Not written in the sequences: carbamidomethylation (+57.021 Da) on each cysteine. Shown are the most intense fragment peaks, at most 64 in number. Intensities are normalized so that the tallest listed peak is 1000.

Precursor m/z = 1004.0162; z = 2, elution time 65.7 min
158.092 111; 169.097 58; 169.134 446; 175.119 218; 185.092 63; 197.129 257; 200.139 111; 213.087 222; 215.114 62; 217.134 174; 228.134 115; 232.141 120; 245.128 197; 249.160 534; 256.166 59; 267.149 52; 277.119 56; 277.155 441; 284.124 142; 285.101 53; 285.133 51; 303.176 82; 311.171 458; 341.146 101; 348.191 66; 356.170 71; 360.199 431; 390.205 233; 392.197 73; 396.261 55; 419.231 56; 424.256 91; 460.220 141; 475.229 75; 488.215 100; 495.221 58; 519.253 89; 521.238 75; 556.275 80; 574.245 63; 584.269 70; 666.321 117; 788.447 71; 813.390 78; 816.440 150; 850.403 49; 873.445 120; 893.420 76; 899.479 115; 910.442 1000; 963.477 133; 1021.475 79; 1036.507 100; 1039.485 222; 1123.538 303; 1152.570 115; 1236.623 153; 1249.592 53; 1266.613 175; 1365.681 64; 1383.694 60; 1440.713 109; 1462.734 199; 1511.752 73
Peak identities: y17-NH3++ = 910.442; y3 = 360.199; y10 = 1123.538; y1 = 175.119; y11 = 1236.623; internal PDA = 284.124; y2 = 232.141; y8 = 873.445; y1-NH3 = 158.092; y13 = 1440.713; internal PDAG = 341.146; internal PDAGF = 488.215; y9 = 1036.507; y4 = 475.229; y14 = 1511.752; internal FIS = 348.191; y12-H2O = 1365.681; y2-NH3 = 215.114; y12 = 1383.694
Match: LGLPDAGFISYGEIVDQGR
Est. probability: 99%
Also possible: n/a
Modifications: none
Chemical formula: C90H139N23O29
Precursor mass error: +3.5 ppm
Cleavages seen: 11 of 18
Observed mass: 2006.018 Da
Order not fixed by the main ion series: L1-D5, G12-V15
Probable co-eluting peptide: LYIAAFHM[Oxidation]PPSSGSAPVNLEPFFESAGR [z=3] - b2 = 277.155; y3 = 303.176; y5 = 519.253; y6 = 666.321; y7 = 813.390; b7 = 816.440; b8 = 963.477; y9 = 1039.485; y10 = 1152.570; y11 = 1266.613; y13 = 1462.734

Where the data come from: The proteins were cleaved with trypsin. Which fragmentation method? HCD.